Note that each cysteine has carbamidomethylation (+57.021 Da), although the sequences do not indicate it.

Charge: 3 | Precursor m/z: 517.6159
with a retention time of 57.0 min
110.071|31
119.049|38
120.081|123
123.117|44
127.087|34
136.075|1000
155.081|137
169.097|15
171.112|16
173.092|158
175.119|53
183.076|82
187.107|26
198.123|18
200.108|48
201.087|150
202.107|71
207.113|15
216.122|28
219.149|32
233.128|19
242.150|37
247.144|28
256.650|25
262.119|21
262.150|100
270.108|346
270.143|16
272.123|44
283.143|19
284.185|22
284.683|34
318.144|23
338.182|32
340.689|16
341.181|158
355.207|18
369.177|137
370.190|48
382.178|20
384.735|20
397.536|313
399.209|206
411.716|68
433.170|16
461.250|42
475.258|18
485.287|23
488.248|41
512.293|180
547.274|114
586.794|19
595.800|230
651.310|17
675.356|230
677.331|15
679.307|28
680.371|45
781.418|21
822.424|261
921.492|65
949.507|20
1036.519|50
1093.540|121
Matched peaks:
110.071: H immonium
120.081: F immonium
242.150: b3
338.182: y3-NH3
340.689: y6(2+)
355.207: y3
475.258: y9(2+)
680.371: y6
781.418: y7
949.507: y9
Top candidate: AGLVFNPATPLDHAK
Match probability: 0.90
Other contenders: nothing close
Formula: C71H111N19O20
Precursor error: +0.4 ppm
Cleavages seen: 5 of 14
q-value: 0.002
Protein: Ribulose-phosphate 3-epimerase (RPE, D8LBH8)
Measured neutral mass: 1549.826 Da
Order taken from the database: A1-L3, V4-N6, P7-A8, P10-D12, H13-K15

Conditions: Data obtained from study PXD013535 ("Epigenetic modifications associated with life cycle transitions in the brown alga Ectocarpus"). Sample source (organism): Ectocarpus siliculosus. Recorded for this sample: strain: Ec32; material: histones from isolated nuclei; extract: acid-extracted histones, SDS-PAGE gel band, protease digest. Proteins were proteolysed with trypsin. Acquisition: HCD on Q Exactive HF-X.